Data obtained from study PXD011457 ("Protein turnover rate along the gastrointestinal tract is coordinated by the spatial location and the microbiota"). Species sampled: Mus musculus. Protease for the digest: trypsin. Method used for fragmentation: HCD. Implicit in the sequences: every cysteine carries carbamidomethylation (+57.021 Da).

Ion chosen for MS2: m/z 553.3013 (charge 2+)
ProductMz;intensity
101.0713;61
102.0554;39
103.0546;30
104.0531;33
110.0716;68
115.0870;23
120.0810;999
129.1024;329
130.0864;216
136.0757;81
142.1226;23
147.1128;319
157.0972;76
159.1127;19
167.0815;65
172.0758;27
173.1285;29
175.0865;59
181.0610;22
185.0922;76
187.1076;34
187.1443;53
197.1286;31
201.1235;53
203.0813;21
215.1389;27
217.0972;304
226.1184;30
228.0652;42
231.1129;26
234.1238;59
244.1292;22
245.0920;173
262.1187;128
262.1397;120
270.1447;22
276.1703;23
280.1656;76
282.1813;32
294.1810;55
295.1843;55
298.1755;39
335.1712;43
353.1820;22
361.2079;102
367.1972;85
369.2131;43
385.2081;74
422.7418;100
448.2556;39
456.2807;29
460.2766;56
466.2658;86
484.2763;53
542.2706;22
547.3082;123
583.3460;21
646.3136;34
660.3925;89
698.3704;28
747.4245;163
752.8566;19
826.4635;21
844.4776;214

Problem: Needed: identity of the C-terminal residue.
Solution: Lysine [K].

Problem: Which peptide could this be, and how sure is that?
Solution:
1. FNPSLSVVDK, probable, 90%

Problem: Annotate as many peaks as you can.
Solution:
120.0810 imm. F
129.1024 y1-H2O
147.1128 y1
130.0864 y1-NH3
844.4776 y8
245.0920 b2-NH3
747.4245 y7
262.1187 b2
547.3082 y5
262.1397 y2
361.2079 y3
422.7418 y8²⁺
660.3925 y6
280.1656 int(PSL-H2O)
185.0922 int(PS)
157.0972 int(PS-CO)
385.2081 int(PSLS)
167.0815 int(PS-H2O)
234.1238 a2
460.2766 y4
201.1235 int(SL)
484.2763 int(PSLSV)
298.1755 int(PSL)
646.3136 b6
187.1076 int(SV)
173.1285 int(SL-CO)
244.1292 y2-H2O
583.3460 int(PSLSVV)
826.4635 y8-H2O
159.1127 int(SV-CO)

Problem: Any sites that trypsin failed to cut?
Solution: No, none.

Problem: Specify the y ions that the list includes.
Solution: y1, y2, y3, y4, y5, y6, y7 and y8.